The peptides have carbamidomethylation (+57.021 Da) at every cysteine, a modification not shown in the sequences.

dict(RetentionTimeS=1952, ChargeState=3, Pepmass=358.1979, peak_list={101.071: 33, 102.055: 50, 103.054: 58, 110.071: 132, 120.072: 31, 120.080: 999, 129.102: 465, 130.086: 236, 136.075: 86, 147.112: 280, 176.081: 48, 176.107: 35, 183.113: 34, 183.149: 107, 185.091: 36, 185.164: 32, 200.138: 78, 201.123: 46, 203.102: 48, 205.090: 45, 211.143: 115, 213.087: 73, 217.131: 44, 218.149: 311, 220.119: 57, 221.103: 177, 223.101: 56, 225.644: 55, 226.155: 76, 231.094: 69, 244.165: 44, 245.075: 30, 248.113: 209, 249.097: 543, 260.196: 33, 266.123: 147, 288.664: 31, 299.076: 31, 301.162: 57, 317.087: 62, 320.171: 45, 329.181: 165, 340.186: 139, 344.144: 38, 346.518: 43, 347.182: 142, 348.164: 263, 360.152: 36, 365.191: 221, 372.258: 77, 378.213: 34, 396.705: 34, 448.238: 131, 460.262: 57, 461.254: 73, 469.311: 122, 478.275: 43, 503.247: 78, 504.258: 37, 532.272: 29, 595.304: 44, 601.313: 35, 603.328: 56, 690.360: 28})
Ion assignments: {"147.112": "y1", "218.149": "y2", "448.238": "y4", "595.304": "y5", "266.123": "b2", "365.191": "b3", "478.275": "b4", "129.102": "y1-18", "130.086": "y1-17", "200.138": "y2-18", "201.123": "y2-17", "329.181": "y3-18", "248.113": "b2-18", "249.097": "b2-17", "347.182": "b3-18", "348.164": "b3-17", "460.262": "b4-18", "101.071": "a1", "203.102": "int(TE-28)", "213.087": "int(TE-18)", "231.094": "int(TE)", "102.055": "Imm-E", "110.071": "Imm-H", "120.080": "Imm-F"}
Match: QHVLFTEAK
Estimated confidence: 99%
Mods: none
Molecular formula: C49H77N13O14
Mass error: +0.5 ppm
Protein match: Large ribosomal subunit protein bL33m (DASC09_043460, A0AAV5QR20)
Precursor neutral mass: 1071.572 Da

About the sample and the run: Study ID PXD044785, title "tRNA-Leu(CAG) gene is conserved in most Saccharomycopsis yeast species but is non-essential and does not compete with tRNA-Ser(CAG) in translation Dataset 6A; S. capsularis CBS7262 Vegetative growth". Sampled organism(s): Saccharomycopsis capsularis. Sample conditions: strain: CBS7262; material: cells; time: vegetative growth, 3 days; medium: YPD agar. Protein cleavage by trypsin. For these measurements the instrument was Q Exactive and fragmentation was done by HCD.